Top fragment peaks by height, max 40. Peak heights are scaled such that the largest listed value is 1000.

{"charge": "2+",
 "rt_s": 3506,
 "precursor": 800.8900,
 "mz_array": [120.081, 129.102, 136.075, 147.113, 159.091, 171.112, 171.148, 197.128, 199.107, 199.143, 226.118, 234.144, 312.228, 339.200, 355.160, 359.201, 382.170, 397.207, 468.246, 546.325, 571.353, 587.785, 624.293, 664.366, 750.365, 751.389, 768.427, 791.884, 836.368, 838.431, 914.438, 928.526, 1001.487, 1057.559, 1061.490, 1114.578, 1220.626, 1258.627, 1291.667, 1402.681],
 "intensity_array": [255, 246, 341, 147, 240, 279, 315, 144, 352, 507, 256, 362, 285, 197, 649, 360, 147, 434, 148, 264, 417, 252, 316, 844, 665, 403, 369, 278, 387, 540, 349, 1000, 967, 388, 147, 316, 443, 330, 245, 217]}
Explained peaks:
| m/z | ion |
|---|---|
| 147.11 | y1 +K |
| 234.14 | y2 +S |
| 397.21 | y3 +Y |
| 664.37 | y6 +PGL |
| 751.39 | y7 +S |
| 838.43 | y8 +S |
| 1001.49 | y9 +Y |
| 1114.58 | y10 +I |
| 1258.63 | y12 +GS |
| 1402.68 | y14 +GS |
| 750.37 | y15(2+) +P |
| 199.11 | b2 +TP |
| 129.10 | y1-18 |
| 382.17 | b5-18 |
| 171.11 | a2 |
| 791.88 | parent-18(2+) |
| 136.08 | imm(Y) |
Shortlist:
1. TPGSGSIYSSPGLYSK: highly likely, 90%
PTMs: none
Formula: C71H109N17O25
Mass error: -7.9 ppm
Bonds covered: 11 of 15
Organism: Homo sapiens

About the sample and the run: The material is from Homo sapiens. Frag. method: HCD.